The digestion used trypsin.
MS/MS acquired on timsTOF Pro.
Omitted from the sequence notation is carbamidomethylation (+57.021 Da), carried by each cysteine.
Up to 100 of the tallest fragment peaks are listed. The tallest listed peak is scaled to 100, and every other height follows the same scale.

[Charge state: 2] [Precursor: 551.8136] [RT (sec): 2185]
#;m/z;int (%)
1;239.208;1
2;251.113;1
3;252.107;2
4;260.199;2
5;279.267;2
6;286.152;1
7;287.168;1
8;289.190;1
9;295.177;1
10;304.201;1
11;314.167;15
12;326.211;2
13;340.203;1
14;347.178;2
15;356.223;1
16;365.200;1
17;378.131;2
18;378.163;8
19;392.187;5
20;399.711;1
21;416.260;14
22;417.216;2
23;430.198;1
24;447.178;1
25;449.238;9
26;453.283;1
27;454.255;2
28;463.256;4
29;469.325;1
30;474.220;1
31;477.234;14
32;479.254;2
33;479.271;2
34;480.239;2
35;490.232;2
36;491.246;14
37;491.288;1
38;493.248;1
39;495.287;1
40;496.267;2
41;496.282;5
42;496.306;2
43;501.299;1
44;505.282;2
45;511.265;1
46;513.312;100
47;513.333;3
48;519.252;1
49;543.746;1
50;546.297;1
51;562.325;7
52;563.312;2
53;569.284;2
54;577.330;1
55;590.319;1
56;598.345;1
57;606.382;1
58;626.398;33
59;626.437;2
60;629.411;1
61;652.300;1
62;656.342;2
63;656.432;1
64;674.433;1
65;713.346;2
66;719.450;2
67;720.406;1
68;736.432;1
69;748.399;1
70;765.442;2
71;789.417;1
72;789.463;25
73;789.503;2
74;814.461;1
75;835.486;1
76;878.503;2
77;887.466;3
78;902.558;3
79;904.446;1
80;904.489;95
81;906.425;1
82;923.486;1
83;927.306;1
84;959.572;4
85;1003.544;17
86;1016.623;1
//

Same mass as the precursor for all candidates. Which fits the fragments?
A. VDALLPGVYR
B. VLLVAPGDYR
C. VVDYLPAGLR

Answer: C (VVDYLPAGLR).

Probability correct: 0.99
Annotation: 416.260 -> y4, 513.312 -> y5, 626.398 -> y6, 789.463 -> y7, 904.489 -> y8, 1003.544 -> y9, 314.167 -> b3, 477.234 -> b4, 590.319 -> b5, 496.282 -> y5-NH3, 887.466 -> y8-NH3, 449.238 -> a4, 562.325 -> a5, 378.163 -> internal VDY, 491.246 -> internal VDYL